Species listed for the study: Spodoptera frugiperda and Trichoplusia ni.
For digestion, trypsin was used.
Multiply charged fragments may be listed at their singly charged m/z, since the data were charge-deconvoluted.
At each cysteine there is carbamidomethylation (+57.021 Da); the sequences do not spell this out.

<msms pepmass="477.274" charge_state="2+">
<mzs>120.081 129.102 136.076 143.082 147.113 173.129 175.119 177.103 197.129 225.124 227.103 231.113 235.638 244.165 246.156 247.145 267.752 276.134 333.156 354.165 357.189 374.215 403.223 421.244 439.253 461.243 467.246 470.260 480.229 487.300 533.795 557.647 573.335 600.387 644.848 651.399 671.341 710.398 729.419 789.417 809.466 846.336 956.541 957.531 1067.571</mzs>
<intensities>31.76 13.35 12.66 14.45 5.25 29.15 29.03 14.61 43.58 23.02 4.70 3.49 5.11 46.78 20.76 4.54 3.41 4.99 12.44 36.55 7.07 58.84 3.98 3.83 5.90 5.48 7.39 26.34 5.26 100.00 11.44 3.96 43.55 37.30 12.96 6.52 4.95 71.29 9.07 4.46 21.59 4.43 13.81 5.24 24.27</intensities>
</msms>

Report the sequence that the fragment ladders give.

The precursor m/z of 477.274 at charge 2+ translates to a neutral mass of 952.533 Da.

y fragments, read from the C-terminus, starting with one water and one proton (19.018):
y1 175.119: +156.101 = R
y2 246.156: +71.037 = A
y3 374.215: +128.059 = Q
y4 487.300: +113.085 = L/I
y5 600.387: +113.087 = L/I
y6 729.419: +129.032 = E
The gap from the last y ion to the whole peptide (MH+) is 224.12, which corresponds to a gap (residues unknown)

b series, read from the N-terminus, beginning at a proton (1.007):
b? 225.124: +224.117 = a gap (residues unknown)
b? 354.165: +129.041 = E
b? 467.246: +113.081 = L/I

Reading, N- to C-terminus: <gap 224.117>ELLQAR (unresolved stretches are given as masses). L = Leu or Ile.

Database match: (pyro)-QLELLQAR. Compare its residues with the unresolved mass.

224.117 Da is (pyro)-QL, whose residues add up to 224.116.
The whole peptide comes to 952.534 Da, against 952.533 measured.

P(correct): 0.99
Labelled peaks: [(487.30, "y4"), (374.22, "y3"), (197.13, "a2"), (600.39, "y5"), (354.17, "b3"), (175.12, "y1"), (225.12, "b2"), (246.16, "y2"), (729.42, "y6"), (467.25, "b4"), (357.19, "y3-NH3"), (439.25, "a4"), (235.64, "y4-NH3++")]